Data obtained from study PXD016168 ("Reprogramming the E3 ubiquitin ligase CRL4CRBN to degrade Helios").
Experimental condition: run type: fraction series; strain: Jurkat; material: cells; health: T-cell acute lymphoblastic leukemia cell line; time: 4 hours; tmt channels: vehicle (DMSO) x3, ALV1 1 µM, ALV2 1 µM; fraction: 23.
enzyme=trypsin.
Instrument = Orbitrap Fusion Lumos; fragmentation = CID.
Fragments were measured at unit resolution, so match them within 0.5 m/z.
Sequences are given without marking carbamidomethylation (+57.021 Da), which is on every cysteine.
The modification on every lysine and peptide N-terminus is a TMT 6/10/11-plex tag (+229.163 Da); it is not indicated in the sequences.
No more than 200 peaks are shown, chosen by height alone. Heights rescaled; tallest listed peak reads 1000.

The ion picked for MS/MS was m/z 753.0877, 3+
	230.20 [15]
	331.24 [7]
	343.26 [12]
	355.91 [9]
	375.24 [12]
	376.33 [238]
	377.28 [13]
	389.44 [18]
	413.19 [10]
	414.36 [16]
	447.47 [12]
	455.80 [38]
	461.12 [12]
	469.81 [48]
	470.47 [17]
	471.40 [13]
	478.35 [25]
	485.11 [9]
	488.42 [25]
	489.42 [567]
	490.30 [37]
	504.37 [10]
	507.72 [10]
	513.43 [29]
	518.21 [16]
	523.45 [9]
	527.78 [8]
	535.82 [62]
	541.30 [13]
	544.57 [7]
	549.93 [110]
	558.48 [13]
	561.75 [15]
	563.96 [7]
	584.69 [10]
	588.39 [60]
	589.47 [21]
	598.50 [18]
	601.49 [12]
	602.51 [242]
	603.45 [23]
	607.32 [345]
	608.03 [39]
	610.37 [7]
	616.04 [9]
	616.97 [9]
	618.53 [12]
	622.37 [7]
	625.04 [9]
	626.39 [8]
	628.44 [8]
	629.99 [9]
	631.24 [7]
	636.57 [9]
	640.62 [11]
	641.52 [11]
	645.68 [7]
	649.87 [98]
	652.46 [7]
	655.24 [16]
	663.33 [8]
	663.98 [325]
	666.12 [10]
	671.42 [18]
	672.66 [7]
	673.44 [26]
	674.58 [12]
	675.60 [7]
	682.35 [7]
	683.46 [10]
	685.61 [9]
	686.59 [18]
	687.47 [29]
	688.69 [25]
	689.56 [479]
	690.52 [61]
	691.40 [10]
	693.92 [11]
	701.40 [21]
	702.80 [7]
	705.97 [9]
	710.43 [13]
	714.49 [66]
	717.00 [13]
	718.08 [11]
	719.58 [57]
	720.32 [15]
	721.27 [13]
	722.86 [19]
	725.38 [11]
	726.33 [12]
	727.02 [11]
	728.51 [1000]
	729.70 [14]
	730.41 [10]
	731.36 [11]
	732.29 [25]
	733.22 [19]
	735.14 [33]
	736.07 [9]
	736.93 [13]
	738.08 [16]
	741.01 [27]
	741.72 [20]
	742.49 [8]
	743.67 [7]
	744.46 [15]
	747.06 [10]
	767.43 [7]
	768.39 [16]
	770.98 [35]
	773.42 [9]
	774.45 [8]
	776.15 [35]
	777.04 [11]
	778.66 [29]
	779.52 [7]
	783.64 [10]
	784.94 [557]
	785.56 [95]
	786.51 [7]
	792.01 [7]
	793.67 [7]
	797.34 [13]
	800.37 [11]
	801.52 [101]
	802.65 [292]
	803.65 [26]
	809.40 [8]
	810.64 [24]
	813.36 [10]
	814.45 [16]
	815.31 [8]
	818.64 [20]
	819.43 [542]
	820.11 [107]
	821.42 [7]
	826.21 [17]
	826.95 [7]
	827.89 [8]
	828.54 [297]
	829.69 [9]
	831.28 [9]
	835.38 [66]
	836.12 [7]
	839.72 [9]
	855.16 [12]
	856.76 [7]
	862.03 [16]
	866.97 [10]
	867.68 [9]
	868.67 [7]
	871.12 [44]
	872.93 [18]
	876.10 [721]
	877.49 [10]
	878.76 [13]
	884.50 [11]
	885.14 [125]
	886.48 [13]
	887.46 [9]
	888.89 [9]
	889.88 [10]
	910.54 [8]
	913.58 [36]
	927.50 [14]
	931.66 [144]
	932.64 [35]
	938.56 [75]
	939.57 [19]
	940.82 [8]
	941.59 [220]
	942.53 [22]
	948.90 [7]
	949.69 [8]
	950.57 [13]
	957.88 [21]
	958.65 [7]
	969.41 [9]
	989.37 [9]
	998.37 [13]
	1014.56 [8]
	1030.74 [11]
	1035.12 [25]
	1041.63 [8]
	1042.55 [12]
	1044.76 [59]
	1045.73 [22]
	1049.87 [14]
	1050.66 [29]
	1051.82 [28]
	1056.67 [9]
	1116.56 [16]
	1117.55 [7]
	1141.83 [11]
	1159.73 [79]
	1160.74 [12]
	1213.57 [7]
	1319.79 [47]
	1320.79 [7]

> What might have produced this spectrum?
{"LAVCQHCDLELSILK": 0.99}

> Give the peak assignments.
376.33 -> y1, 489.42 -> y2, 602.51 -> y3, 689.56 -> y4, 802.65 -> y5, 931.66 -> y6, 1044.76 -> y7, 1159.73 -> y8, 1319.79 -> y9, 513.43 -> b3, 673.44 -> b4, 801.52 -> b5, 938.56 -> b6, 469.81 -> b6²⁺, 549.93 -> b7²⁺, 607.32 -> b8²⁺, 663.98 -> b9²⁺, 728.51 -> b10²⁺, 784.94 -> b11²⁺, 828.54 -> b12²⁺, 885.14 -> b13²⁺, 941.59 -> b14²⁺, 819.43 -> b12-H2O²⁺, 876.10 -> b13-H2O²⁺, 377.28 -> y1 M+1, 490.30 -> y2 M+1, 603.45 -> y3 M+1, 674.58 -> b4 M+1, 690.52 -> y4 M+1, 803.65 -> y5 M+1, 939.57 -> b6 M+1, 1045.73 -> y7 M+1, 1160.74 -> y8 M+1, 1320.79 -> y9 M+1